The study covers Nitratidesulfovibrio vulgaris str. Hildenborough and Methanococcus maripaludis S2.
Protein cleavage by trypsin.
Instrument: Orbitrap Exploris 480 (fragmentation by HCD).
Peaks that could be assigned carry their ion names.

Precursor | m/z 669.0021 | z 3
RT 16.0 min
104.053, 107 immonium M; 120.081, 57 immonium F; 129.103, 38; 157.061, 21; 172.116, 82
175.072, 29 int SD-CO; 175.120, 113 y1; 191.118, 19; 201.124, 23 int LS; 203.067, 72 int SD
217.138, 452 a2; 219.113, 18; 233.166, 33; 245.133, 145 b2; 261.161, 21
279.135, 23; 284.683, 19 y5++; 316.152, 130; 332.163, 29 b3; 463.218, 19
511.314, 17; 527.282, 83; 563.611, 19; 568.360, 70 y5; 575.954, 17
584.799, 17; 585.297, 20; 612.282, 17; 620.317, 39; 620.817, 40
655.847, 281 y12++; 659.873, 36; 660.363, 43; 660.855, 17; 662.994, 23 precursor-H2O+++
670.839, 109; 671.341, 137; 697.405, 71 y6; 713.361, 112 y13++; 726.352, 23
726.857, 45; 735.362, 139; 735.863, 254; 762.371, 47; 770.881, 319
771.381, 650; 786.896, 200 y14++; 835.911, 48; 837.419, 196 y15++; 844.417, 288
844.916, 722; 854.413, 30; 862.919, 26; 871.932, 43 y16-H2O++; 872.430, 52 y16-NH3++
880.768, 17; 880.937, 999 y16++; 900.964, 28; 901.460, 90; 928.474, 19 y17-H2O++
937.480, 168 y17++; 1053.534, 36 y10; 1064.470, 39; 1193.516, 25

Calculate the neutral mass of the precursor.
2003.984 Da, obtained as 3 × (m/z − 1.00728).

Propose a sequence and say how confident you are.
MLSTFDTRPGSDEPAKPR 99%